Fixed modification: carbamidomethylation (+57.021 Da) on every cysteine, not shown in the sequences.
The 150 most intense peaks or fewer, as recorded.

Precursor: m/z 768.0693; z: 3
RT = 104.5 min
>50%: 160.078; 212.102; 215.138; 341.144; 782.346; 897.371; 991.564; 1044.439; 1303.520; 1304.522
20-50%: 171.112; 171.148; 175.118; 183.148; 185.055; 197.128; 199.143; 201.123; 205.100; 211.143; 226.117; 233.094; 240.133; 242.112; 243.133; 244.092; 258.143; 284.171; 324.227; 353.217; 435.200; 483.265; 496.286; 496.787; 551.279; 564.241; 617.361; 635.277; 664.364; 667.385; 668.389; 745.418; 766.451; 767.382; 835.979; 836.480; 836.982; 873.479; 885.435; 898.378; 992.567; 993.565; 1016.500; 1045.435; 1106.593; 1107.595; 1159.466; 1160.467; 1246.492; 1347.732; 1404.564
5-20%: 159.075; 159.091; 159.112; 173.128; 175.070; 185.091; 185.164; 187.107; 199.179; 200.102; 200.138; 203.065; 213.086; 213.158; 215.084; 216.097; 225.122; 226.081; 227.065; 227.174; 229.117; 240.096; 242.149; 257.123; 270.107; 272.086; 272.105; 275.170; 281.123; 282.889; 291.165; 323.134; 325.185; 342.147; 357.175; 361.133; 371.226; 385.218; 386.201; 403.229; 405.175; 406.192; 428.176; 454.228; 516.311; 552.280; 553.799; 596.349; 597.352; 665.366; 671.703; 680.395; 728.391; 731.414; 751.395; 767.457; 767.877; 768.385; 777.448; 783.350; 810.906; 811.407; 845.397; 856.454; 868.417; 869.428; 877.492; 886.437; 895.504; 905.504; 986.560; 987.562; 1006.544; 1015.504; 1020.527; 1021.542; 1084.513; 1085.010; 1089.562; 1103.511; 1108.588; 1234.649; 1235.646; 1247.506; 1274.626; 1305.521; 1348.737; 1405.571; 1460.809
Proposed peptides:
1. AVSLLGTEQDSSQLQQTLQQK - fairly high
Mods: none; Molecular formula: C96H164N28O37; Error: +2.1 ppm; Intensity explained: 11%; Cleavages seen: 10 of 20; From protein: Syntaxin-7 (STX7, A0A671YGJ0); Location: 35-55; Taxon: Sparus aurata; Precursor neutral mass: 2301.186 Da
Annotation: 171.112 b2, 240.133 b3-H2O, 258.143 b3, 275.170 y2, 353.217 b4-H2O, 371.226 b4, 385.218 y3-H2O, 386.201 y3-NH3, 403.229 y3, 516.311 y4, 617.361 y5, 728.391 y6-NH3, 745.418 y6, 856.454 y7-NH3, 873.479 y7, 986.560 y8, 987.562 y8 M+1, 1084.513 b11-NH3

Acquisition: The sample material stems from Sparus aurata. Sample conditions: material: skin mucus; treatment: repeated net-handling. The protease used was trypsin. MS/MS acquired on Q Exactive.